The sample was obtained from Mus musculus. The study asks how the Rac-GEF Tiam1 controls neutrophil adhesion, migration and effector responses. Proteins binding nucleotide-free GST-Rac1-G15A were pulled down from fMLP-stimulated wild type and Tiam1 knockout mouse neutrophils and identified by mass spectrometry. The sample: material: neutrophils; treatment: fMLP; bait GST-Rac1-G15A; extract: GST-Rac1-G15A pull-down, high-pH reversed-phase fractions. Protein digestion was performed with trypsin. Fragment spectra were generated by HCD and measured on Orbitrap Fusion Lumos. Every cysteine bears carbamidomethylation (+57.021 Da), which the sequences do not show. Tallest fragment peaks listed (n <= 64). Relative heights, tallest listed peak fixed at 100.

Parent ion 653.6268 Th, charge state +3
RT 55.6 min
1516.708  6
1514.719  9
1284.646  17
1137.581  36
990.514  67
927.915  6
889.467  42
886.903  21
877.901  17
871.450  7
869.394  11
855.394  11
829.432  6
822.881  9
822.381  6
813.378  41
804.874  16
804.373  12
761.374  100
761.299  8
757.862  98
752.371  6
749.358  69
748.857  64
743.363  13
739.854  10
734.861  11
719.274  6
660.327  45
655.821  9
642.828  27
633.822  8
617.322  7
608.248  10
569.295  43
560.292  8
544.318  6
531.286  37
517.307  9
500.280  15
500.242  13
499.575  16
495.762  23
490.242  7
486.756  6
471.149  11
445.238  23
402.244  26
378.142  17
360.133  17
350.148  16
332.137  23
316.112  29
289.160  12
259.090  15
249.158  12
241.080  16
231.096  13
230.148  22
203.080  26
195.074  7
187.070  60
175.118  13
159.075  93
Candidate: none found
Neutral mass: 1957.859 Da